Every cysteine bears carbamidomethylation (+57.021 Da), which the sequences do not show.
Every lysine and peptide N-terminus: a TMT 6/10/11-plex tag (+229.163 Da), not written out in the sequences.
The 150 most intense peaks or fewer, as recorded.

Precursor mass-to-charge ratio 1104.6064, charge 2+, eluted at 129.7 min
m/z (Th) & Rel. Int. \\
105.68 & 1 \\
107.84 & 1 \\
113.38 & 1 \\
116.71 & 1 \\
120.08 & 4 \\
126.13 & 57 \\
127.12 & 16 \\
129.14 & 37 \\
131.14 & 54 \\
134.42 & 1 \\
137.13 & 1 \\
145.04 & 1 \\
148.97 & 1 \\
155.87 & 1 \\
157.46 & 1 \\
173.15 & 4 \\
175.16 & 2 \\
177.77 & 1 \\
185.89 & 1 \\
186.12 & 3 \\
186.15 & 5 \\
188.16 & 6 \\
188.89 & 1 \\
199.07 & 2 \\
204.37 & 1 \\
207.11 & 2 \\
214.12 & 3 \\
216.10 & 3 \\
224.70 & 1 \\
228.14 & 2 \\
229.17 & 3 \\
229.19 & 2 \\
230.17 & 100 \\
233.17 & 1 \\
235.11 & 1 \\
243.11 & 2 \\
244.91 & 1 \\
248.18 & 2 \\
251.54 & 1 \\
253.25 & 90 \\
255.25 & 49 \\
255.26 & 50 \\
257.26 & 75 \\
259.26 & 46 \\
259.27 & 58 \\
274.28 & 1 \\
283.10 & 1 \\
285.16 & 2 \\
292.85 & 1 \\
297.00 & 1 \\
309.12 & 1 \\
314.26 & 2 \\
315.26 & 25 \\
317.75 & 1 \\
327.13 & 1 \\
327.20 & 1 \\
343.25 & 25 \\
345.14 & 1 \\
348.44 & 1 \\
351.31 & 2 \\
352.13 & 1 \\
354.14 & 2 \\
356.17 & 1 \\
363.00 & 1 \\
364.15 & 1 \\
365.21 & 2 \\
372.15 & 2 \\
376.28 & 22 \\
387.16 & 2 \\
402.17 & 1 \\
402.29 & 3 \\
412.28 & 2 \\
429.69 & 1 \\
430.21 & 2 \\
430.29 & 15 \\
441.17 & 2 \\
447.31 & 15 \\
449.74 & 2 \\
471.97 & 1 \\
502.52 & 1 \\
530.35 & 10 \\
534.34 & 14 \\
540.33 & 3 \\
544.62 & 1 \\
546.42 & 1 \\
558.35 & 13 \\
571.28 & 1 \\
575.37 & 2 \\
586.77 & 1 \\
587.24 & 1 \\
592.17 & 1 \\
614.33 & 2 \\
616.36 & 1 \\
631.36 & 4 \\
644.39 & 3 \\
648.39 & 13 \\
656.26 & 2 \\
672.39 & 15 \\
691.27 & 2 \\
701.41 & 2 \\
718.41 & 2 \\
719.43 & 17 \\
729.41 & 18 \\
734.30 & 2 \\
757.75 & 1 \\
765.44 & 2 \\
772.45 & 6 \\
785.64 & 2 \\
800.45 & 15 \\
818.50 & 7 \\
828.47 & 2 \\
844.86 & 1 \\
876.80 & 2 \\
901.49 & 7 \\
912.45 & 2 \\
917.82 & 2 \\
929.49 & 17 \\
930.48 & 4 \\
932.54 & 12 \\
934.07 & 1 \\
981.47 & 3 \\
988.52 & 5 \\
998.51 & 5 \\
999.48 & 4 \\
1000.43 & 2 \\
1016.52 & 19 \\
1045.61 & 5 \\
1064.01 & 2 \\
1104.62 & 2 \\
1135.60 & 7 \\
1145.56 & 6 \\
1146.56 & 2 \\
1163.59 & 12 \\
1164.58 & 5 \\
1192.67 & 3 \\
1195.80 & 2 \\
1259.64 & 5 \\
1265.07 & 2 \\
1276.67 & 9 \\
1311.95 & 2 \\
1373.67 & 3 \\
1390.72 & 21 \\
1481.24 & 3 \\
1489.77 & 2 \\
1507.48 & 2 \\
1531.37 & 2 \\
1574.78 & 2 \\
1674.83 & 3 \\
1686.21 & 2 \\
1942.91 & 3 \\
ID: ISQNGAESFINVANSAK, 99%
PTMs: only the fixed ones
Elemental formula: C90[13C]8H160N24[15N]2O31
Calculated mass: 2207.1952 Da
Bond coverage: 16 of 16
From protein: Hemicentin (MGAL_10B047027, A0A8B6FU41)
Position in protein: 1481-1497
Precursor neutral mass: 2207.198 Da
Identified fragments: 230.17 intact tag; 126.13 reporter; 131.14 reporter; 129.14 reporter; 315.26 a1; 343.25 b1; 376.28 y1; 1390.72 b11; 1016.52 b8; 729.41 b5; 929.49 b7; 719.43 y5; 127.12 reporter; 800.45 b6; 430.29 b2; 672.39 b4; 447.31 y2; 534.34 y3; 648.39 y4; 558.35 b3; 932.54 y7; 1163.59 b9; 530.35 a3; 1276.67 b10; 901.49 a7; 1135.60 a9; 818.50 y6; 772.45 a6; 998.51 b8-18; 1259.64 b10-17; 1045.61 y8; 120.08 immonium F; 631.36 y4-17; 644.39 a4; 402.29 a2; 540.33 b3-18; 701.41 y5-18; 1489.77 b12; 243.11 int. NGA; 912.45 b7-17; 412.28 b2-18; 285.16 int. NVA; 387.16 int. SQNG; 372.15 int. NGAE; 364.15 int. ESF; 345.14 int. GAES; 327.20 int. INV

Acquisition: This one is from Mytilus galloprovincialis. Recorded for this sample: material: oocytes; multiplexed conditions: seawater control, DMSO 1.5 M, ethylene glycol 1.5 M, each cryoprotectant with flash freezing or monitored slow freezing; fraction: 6. The digesting enzyme was trypsin. MS/MS acquired on LTQ Orbitrap Elite.